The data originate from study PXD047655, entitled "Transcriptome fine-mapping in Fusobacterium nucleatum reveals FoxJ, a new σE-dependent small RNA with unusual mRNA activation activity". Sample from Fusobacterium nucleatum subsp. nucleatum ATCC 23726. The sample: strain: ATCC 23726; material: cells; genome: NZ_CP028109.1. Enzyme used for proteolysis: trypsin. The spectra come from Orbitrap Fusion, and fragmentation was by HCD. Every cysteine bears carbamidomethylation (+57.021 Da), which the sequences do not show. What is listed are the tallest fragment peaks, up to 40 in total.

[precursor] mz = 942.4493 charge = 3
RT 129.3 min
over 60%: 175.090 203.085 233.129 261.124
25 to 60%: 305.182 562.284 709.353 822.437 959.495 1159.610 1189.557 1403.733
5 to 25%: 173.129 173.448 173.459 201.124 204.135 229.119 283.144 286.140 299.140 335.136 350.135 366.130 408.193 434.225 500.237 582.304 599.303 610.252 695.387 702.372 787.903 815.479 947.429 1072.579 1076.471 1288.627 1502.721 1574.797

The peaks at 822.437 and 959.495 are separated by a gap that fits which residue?
The step is 137.058; histidine (H) has residue mass 137.059 and matches it.

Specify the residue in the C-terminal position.
It is lysine (K).

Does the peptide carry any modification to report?
Negative.

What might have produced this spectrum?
{"AMLPYFSDYYGNPFSLHLFGAETGK": "99%"}

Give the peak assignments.
204.135: y(2) +GK; 305.182: y(3) +T; 434.225: y(4) +E; 562.284: y(6) +GA; 709.353: y(7) +F; 822.437: y(8) +L; 959.495: y(9) +H; 1072.579: y(10) +L; 1159.610: y(11) +S; 1403.733: y(13) +PF; 702.372: y(13) 2+; 1574.797: y(15) +GN; 787.903: y(15) 2+; 203.085: b(2) +AM; 175.090: a(2); 173.129: internal-SL-CO; 201.124: internal-SL; 233.129: internal-PY-CO; 261.124: internal-PY; 335.136: internal-YGN; 350.135: internal-FSD; 366.130: internal-SDY; 408.193: internal-PYF; 582.304: internal-PFSLH; 610.252: internal-PYFSD; 695.387: internal-PFSLHL